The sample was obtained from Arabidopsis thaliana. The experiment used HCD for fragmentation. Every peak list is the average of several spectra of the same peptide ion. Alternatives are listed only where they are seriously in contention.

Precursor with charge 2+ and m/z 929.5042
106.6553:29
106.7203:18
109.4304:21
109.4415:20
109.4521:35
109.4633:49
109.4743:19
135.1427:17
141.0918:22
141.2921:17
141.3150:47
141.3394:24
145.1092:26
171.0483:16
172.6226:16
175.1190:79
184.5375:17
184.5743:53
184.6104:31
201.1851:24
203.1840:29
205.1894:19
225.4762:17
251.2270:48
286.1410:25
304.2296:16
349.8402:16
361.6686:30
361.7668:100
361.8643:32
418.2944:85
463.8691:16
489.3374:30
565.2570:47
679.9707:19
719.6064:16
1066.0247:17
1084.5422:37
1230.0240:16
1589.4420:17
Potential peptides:
  (itraq8)-LAIGDLATQYFADR [very likely]
Modifications: an iTRAQ 8-plex tag on the N-terminus
Monoisotopic mass: 1856.9939 Da
Share of listed intensity explained: 19%
Protein match: T-complex protein 1 subunit eta (CCT7, Q9SF16)
Organism: Arabidopsis thaliana
Residues the ladder does not order: I3-D5, L6-D13
Annotated peaks: 418.2944: b1, 175.1190: y1, 1084.5422: y9, 489.3374: b2